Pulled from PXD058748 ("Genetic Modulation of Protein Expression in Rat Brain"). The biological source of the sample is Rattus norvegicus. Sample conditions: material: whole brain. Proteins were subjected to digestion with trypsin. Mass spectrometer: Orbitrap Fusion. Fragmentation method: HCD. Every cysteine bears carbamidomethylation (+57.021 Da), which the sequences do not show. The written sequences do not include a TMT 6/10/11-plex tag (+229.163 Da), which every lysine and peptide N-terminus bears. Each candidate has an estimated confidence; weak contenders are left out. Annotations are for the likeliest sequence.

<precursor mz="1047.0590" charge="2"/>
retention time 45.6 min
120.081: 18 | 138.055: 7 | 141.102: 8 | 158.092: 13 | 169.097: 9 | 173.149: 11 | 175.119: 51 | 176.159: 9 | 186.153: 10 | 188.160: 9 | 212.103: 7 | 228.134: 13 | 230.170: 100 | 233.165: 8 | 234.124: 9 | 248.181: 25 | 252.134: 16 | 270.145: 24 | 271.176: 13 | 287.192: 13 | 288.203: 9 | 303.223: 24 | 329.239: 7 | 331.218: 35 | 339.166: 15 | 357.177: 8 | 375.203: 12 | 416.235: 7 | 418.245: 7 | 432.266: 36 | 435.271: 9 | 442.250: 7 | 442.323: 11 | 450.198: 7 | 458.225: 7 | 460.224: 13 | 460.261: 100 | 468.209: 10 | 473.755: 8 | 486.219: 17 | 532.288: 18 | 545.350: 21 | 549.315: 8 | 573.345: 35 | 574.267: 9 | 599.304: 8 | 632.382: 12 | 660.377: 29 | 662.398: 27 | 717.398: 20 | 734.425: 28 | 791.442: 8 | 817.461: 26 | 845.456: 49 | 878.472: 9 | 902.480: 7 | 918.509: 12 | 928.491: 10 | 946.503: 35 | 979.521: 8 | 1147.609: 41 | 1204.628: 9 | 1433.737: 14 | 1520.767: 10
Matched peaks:
| m/z | ion |
|---|---|
| 120.081 | Imm-F |
| 141.102 | int. PA-CO |
| 158.092 | y1-NH3 |
| 169.097 | int. PA |
| 175.119 | y1 |
| 228.134 | int. LN |
| 230.170 | whole tag |
| 252.134 | int. TPA-H2O |
| 270.145 | int. TPA |
| 271.176 | y2-NH3 |
| 288.203 | y2 |
| 303.223 | a1 |
| 331.218 | b1 |
| 339.166 | int. ELN-H2O |
| 357.177 | int. ELN |
| 375.203 | int. LNF |
| 418.245 | y3-NH3 |
| 432.266 | a2 |
| 435.271 | y3 |
| 442.250 | b2-H2O |
| 460.261 | b2 |
| 486.219 | int. PATSE |
| 532.288 | y4-NH3 |
| 545.350 | a3 |
| 549.315 | y4 |
| 573.345 | b3 |
| 599.304 | int. PATSEL |
| 632.382 | a4 |
| 660.377 | b4 |
| 662.398 | y5 |
| 717.398 | b5 |
| 791.442 | y6 |
| 817.461 | a6 |
| 845.456 | b6 |
| 878.472 | y7 |
| 918.509 | a7 |
| 928.491 | b7-H2O |
| 946.503 | b7 |
| 979.521 | y8 |
| 1147.609 | y10 |
| 1433.737 | y13 |
| 1520.767 | y14 |
Call: TELSGQTPATSELNFLR [very strong, 99%]
Monoisotopic mass: 2092.1003 Da
Error: +1.5 ppm